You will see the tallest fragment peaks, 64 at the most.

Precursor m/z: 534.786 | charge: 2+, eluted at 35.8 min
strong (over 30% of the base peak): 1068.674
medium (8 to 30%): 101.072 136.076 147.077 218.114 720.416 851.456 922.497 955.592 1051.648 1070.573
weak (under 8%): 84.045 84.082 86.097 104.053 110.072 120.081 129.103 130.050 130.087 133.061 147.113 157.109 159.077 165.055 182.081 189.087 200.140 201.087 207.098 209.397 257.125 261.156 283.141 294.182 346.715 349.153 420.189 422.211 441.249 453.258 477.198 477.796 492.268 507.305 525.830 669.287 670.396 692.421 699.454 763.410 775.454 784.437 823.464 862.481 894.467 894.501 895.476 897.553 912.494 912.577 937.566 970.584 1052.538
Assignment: APRQPGLMAQ, 90%
Modified residues: none
Elemental formula: C45H77N15O13S
Monoisotopic mass: 1067.5546 Da
Share of listed intensity explained: 31%
Bonds covered: 4 of 9
Annotation: 84.045 -> immonium Q-17 | 86.097 -> immonium L/I | 101.072 -> immonium Q | 104.053 -> immonium M | 130.050 -> y1-17 | 147.077 -> y1 | 201.087 -> y2-17 | 218.114 -> y2 | 283.141 -> internal-QPG | 349.153 -> y3 | 453.258 -> b4 | 692.421 -> a7 | 720.416 -> b7 | 823.464 -> a8 | 851.456 -> b8 | 894.501 -> a9 | 922.497 -> b9

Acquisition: Source species: Homo sapiens. Enzyme field: none; sample not digested. The mass spectrometer used for acquisition was Q Exactive HF.